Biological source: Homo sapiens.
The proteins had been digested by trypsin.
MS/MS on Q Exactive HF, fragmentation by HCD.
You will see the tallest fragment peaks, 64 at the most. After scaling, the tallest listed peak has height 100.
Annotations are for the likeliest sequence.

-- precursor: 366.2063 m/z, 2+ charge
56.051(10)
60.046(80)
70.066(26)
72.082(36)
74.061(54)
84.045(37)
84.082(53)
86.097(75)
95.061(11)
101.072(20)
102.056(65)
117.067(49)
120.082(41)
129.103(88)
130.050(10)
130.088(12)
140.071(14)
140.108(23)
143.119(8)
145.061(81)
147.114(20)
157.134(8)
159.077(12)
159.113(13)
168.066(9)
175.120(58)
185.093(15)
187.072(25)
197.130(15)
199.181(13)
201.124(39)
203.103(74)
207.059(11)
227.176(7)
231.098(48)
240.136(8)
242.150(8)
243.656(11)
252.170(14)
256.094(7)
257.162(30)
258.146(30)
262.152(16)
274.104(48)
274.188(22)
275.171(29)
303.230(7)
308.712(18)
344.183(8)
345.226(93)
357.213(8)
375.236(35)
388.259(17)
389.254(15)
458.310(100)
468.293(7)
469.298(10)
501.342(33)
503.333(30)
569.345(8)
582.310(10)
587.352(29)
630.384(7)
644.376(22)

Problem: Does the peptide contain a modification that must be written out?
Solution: No modifications to list.

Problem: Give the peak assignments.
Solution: 175.120 (y1 +R), 274.188 (y2 +V), 345.226 (y3 +A), 458.310 (y4 +L), 587.352 (y5 +E), 644.376 (y6 +G), 145.061 (b2 +SG), 274.104 (b3 +E), 257.162 (y2-NH3), 569.345 (y5-H2O), 256.094 (b3-H2O), 60.046 (a1), 117.067 (a2), 72.082 (imm(V)), 84.045 (imm(E-H2O)), 86.097 (imm(L/I)), 102.056 (imm(E))

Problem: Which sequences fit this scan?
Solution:
1) SGELAVR (0.99)

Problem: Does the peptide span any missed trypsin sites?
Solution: The peptide contains none.

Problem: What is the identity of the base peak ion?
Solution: The peak at m/z 458.310 belongs to y4, i.e. the last 4 residues (LAVR), charge 1+.

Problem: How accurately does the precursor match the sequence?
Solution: We calculate m/z 366.2060, so the error is +0.9 ppm.